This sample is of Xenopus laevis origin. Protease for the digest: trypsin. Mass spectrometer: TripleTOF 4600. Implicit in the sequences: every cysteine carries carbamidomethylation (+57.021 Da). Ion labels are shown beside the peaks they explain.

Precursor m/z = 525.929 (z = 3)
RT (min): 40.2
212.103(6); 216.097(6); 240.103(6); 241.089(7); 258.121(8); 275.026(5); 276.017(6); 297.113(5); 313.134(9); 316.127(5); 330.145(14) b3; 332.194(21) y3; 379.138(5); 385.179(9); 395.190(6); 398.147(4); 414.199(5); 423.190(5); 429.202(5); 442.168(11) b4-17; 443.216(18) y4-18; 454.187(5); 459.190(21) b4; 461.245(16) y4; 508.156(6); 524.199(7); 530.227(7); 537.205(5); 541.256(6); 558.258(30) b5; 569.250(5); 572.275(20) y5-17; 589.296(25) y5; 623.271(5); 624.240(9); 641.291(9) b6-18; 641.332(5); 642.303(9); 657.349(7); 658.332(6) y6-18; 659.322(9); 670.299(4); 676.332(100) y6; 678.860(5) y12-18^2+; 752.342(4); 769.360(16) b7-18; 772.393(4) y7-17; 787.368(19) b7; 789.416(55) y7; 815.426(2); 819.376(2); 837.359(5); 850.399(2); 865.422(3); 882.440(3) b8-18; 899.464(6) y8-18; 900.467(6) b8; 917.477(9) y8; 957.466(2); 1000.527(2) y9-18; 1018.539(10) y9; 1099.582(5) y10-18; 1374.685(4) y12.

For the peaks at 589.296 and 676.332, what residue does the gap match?
They sit 87.036 apart, and that matches serine (S) (residue mass 87.032).

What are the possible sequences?
SNQEVTQLSQEGQK (99%)

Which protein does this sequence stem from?
Trifunctional enzyme subunit alpha, mitochondrial (hadha.S, Q6GPS9), residues 109 to 122; the same sequence is also encoded elsewhere (other genes: 1).

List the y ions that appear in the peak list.
y3, y4, y5, y6, y7, y8, y9 and y12.